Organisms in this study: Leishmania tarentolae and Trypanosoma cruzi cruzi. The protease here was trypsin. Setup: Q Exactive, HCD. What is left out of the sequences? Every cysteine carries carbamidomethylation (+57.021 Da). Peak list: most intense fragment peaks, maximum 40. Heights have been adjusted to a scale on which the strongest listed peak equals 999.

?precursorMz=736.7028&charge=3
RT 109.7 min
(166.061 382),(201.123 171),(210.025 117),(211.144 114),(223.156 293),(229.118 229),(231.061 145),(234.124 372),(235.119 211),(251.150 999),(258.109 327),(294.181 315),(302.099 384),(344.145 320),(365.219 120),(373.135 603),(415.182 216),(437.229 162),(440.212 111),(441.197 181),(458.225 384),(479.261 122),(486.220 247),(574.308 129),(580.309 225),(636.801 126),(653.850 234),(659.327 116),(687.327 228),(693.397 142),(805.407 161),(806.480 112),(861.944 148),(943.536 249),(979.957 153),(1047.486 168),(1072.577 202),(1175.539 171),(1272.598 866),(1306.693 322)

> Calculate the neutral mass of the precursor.
2207.087 Da = 3 × (m/z − 1.00728).

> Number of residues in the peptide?
20 residues.

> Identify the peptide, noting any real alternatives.
AADDLLDSTPHEHLLTNAFK (99%)

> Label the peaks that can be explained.
373.135 [b4] | 302.099 [int(ADD)] | 458.225 [a5] | 258.109 [b3] | 1306.693 [y11] | 344.145 [int(DDL)] | 294.181 [y2] | 943.536 [y8] | 486.220 [b5] | 653.850 [y11²⁺] | 580.309 [y5] | 415.182 [int(ADDL)] | 1072.577 [y9] | 805.407 [y14²⁺] | 861.944 [y15²⁺] | 693.397 [y6] | 479.261 [y4] | 365.219 [y3] | 806.480 [y7]
Probable co-eluting peptide: LHWSLYHPGASEQEWAAAR [z=3] - 251.150 [b2] | 437.229 [b3] | 574.308 [y5] | 1047.486 [y9] | 1175.539 [y11] | 1272.598 [y12]